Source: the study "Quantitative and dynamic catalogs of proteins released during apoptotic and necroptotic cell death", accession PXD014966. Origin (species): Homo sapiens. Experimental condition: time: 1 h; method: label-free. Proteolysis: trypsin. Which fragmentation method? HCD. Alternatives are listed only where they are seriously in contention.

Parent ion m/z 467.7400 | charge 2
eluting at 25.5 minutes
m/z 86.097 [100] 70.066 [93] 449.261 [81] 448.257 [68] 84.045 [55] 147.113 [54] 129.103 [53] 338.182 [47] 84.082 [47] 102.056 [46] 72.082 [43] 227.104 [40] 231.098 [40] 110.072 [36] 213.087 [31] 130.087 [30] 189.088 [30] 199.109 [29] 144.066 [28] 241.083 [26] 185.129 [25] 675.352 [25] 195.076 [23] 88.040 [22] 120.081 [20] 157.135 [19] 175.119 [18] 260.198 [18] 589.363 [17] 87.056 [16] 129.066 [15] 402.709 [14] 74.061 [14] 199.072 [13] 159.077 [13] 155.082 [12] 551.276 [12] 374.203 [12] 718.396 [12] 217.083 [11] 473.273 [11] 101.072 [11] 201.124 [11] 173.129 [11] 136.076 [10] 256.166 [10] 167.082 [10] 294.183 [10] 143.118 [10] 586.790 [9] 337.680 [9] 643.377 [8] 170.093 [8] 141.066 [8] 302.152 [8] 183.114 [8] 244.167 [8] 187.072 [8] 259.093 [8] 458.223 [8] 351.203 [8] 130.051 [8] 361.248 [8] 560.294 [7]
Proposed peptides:
  DTEVETLK - 95%
Formula: C39H67N9O17 | Calculated mass: 933.4655 Da | Bond coverage: 5 of 7 | Organism: Homo sapiens | Order taken from the database: D1-T2, V4-E5
Fragment matches: 72.082 [immonium V], 74.061 [immonium T], 84.045 [immonium E-H2O], 84.082 [immonium K-NH3], 86.097 [immonium L/I], 88.040 [a1], 102.056 [immonium E], 129.103 [y1-H2O], 130.087 [y1-NH3], 147.113 [y1], 189.088 [a2], 199.072 [b2-H2O], 217.083 [b2], 260.198 [y2], 361.248 [y3], 589.363 [y5], 718.396 [y6]